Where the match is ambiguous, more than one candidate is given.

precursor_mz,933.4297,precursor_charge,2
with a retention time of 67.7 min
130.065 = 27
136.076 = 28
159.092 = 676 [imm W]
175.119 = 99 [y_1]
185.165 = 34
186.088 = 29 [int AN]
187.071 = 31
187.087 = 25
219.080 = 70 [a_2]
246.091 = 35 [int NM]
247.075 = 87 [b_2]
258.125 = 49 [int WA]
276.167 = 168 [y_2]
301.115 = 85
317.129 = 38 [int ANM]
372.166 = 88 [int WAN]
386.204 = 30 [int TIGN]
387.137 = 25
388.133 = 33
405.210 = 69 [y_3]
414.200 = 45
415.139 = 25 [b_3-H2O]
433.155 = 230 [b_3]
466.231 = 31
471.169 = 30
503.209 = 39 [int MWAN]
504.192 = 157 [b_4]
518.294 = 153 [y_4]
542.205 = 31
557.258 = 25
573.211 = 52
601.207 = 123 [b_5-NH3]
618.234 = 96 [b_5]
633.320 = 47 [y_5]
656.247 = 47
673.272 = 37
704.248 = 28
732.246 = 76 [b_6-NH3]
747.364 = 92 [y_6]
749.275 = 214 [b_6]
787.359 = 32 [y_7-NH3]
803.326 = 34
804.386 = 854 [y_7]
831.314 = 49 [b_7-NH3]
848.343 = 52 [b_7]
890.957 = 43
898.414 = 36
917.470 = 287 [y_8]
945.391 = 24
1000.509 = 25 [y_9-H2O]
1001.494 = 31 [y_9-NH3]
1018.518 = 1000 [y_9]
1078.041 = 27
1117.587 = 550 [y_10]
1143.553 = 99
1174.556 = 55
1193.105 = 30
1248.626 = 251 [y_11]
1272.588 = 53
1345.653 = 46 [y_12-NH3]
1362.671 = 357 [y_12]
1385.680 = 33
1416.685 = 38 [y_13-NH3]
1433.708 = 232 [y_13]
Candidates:
1. DMWANMVTIGNDIETR (almost certain, 99%)
PTMs: none
Chemical formula: C78H124N22O27S2
Calculated mass: 1864.8448 Da
Mass error: +0.0 ppm
Backbone bonds with an ion: 14 of 15
Organism: Photorhabdus laumondii

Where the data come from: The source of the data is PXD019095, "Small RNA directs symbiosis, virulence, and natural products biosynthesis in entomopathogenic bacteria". The sample material stems from Photorhabdus laumondii. Cell pellets lysed in deoxycholate buffer, reduced with TCEP, alkylated with chloroacetamide, trypsin digested, desalted on C18 spin columns; nanoLC C18 30 min gradient on Q Exactive Plus, label-free quantification. Protease used: trypsin.